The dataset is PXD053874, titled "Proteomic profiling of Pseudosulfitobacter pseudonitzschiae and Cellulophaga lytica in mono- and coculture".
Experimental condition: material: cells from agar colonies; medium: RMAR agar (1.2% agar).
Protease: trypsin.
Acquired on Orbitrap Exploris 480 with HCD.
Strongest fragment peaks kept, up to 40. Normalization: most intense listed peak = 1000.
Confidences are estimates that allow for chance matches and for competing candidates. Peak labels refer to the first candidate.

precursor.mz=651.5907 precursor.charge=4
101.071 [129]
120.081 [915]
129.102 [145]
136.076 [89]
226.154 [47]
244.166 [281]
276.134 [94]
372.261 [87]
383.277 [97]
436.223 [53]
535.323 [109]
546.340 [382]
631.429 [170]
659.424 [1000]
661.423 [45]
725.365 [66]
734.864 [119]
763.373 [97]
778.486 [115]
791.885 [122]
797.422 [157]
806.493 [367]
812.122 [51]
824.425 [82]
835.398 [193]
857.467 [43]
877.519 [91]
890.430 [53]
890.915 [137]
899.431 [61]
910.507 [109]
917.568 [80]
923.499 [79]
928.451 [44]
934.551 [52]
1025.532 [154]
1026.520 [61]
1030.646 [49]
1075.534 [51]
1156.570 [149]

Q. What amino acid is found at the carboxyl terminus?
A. K = lysine.

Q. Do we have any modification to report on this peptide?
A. No, nothing to report.

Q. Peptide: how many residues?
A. 22 residues.

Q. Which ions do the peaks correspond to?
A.
b5 659.424
F immonium 120.081
b4 546.340
b6 806.493
y2 244.166
y15^2 835.398
a5 631.429
y6 797.422
y8 1025.532
y9 1156.570
y1-H2O 129.102
y16-NH3^2 890.915
Q immonium 101.071
y14^2 791.885
y12^2 734.864
y4 535.323
y7 910.507
y13^2 763.373
b3 383.277
internal FQ 276.134
Y immonium 136.076
y3 372.261
y16^2 899.431
y16-H2O^2 890.430
b7 934.551
y2-H2O 226.154

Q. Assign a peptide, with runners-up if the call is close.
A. RIIYLFQSGGPSQMDLFDYKPK
Certainty: confident
Likely co-fragmented peptide: NRPIEDVVISTIEIVKK (3+), giving b7 824.425, y8 917.568, b8 923.499, y9 1030.646